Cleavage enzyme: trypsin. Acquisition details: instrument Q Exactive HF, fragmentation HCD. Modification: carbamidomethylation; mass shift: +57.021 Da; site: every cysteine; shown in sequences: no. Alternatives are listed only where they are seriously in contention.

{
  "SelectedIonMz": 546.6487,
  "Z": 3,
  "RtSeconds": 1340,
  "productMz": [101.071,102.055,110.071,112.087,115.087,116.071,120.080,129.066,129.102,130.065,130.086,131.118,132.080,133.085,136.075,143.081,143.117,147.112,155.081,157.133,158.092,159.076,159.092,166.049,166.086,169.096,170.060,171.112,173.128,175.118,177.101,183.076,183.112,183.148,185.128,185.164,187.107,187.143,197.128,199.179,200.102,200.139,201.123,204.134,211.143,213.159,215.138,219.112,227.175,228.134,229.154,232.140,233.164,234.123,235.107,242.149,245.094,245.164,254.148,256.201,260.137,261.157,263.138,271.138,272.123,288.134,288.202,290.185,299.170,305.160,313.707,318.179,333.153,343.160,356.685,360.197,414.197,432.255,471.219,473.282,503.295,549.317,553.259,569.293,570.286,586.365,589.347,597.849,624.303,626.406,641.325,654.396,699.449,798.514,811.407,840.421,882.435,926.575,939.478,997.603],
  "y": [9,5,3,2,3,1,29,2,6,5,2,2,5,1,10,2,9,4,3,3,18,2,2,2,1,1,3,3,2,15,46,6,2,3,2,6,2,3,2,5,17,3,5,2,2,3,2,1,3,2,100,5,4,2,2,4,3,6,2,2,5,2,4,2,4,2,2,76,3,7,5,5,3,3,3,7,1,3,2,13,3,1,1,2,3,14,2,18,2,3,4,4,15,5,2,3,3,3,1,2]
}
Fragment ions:
| m/z | ion |
|---|---|
| 175.12 | y1 +R |
| 232.14 | y2 +G |
| 360.20 | y3 +Q |
| 473.28 | y4 +L |
| 586.37 | y5 +L |
| 699.45 | y6 +L |
| 798.51 | y7 +V |
| 926.58 | y8 +Q |
| 997.60 | y9 +A |
| 200.10 | b2 +AQ |
| 299.17 | b3 +V |
| 471.22 | b5 +GD |
| 570.29 | b6 +V |
| 641.33 | b7 +A |
| 840.42 | b9 +AQ |
| 939.48 | b10 +V |
| 158.09 | y1-NH3 |
| 183.08 | b2-NH3 |
| 553.26 | b6-NH3 |
| 624.30 | b7-NH3 |
| 242.15 | int VAA |
| 271.14 | int AAQ |
| 272.12 | int VGD |
| 343.16 | int GDVA |
| 101.07 | immonium Q |
| 112.09 | immonium R-NH3 |
Suggested sequence: AQVGDVAAQVLLLQGR
Conf.: 99%
Elemental formula: C71H124N22O22
Calculated mass: 1636.9261 Da
Precursor error: -1.1 ppm
Share of listed intensity explained: 25%
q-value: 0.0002
Precursor neutral mass: 1636.924 Da
Residues the ladder does not order: A1-Q2, G4-D5